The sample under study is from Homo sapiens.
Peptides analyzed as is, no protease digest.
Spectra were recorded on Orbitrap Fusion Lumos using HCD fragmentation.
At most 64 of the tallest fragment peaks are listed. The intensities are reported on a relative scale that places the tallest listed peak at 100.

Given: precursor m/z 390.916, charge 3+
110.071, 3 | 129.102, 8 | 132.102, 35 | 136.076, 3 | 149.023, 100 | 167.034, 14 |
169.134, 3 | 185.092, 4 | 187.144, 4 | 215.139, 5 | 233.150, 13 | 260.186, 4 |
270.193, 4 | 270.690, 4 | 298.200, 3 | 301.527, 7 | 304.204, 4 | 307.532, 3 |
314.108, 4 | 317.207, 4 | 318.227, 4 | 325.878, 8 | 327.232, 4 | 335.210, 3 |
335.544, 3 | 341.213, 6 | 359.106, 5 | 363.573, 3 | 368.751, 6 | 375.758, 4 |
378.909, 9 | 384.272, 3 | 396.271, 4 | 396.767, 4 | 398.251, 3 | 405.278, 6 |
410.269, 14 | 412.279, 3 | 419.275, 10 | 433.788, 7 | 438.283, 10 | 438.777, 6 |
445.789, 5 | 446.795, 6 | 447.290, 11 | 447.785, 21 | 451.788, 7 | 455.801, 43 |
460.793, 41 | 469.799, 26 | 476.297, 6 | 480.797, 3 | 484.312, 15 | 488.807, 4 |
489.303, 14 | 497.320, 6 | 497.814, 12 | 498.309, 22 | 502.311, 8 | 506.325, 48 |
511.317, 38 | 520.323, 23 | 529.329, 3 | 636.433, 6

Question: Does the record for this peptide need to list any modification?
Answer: No.

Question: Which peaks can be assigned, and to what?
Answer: 132.102: y1; 233.150: y2; 412.279: b3; 270.690: b4²⁺; 327.232: b5²⁺; 375.758: b6²⁺; 419.275: b7²⁺; 469.799: b8²⁺; 520.323: b9²⁺; 215.139: y2-H2O; 636.433: b5-NH3; 318.227: b5-H2O²⁺; 410.269: b7-H2O²⁺; 460.793: b8-H2O²⁺; 511.317: b9-H2O²⁺; 384.272: int VRK

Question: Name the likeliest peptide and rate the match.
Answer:
  RVRKLPSTTL (0.99)